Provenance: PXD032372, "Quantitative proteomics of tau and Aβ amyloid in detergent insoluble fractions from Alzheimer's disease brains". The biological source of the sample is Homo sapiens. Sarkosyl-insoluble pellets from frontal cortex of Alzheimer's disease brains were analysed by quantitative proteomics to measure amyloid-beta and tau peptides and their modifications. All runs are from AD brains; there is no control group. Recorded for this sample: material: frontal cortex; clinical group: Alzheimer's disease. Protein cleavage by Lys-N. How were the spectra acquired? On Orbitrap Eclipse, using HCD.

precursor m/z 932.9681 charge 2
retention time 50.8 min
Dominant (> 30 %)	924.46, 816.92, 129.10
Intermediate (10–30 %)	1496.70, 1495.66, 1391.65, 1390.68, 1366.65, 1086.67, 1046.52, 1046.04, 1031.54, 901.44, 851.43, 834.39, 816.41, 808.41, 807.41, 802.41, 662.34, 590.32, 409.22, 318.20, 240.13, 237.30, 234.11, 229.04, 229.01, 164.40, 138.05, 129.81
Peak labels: y2 +SQ = 234.11 | y5 +DKL = 590.32 | y7 +ED = 834.39 | y11 = 1366.65 | b5 = 662.34 | b8 +QQL = 1031.54 | b11 +EDD = 1390.68 | b13(2+) +KL = 816.41 | b2-NH3 = 240.13 | b7-NH3 = 901.44 | b13-H2O(2+) = 807.41 | b14-NH3(2+) = 851.43 | precursor-NH3(2+) = 924.46
ID: KQLEYQQLEDDKLSQ, probable
Molecular formula: C80H129N21O30
Precursor mass error: +0.1 ppm
Matched intensity: 38%
Bonds covered: 6 of 14
Taxon: Homo sapiens
Measured neutral mass: 1863.922 Da
Order taken from the database: K1-E4, Q6-L8, E9-D10, K12-L13, S14-Q15